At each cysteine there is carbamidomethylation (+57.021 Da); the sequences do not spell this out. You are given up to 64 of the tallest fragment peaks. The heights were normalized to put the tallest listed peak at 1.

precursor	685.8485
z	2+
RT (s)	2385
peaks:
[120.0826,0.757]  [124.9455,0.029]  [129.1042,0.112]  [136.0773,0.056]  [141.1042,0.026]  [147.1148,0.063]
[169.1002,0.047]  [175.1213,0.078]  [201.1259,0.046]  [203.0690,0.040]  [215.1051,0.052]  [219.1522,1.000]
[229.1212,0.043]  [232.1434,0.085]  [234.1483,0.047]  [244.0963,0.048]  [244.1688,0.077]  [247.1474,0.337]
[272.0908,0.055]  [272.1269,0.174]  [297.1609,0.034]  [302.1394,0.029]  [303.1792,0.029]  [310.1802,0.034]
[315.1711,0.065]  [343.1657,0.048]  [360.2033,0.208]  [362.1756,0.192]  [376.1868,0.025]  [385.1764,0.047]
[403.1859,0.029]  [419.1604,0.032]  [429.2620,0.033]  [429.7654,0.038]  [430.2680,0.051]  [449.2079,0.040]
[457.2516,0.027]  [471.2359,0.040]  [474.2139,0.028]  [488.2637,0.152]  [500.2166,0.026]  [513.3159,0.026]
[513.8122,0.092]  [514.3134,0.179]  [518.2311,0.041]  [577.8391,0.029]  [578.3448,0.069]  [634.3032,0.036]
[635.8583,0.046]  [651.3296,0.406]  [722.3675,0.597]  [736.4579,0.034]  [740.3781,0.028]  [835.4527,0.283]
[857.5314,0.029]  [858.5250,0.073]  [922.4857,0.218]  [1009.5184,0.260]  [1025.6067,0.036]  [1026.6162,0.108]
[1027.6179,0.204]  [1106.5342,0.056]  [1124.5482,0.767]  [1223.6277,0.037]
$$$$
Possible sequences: {"FVDSSLAYQGAGR": "almost certain, 99%"}
Modified residues: none
Calculated mass: 1369.6626 Da
Explained intensity: 73%
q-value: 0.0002
Species: Carnobacterium maltaromaticum
Neutral mass: 1369.682 Da
Labelled peaks:
ion	m/z
immonium F	120.0826
immonium Y	136.0773
y1	175.1213
int. SL	201.1259
int. DS	203.0690
int. VD	215.1051
a2	219.1522
y2	232.1434
b2	247.1474
int. VDS	302.1394
y3	303.1792
y4	360.2033
b3	362.1756
int. DSSL	403.1859
b4	449.2079
y5-NH3	471.2359
y5	488.2637
b5-H2O	518.2311
y6-NH3	634.3032
y6	651.3296
y7	722.3675
y8	835.4527
y9	922.4857
y10	1009.5184
y11-H2O	1106.5342
y11	1124.5482
y12	1223.6277

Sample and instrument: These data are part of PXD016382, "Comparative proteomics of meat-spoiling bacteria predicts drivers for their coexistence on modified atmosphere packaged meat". Experimental condition: material: bacterial cells; medium: meat simulation medium; time: exponential growth phase. Peptides were generated by digestion with trypsin. Fragmentation by HCD; spectra measured on Q Exactive HF-X.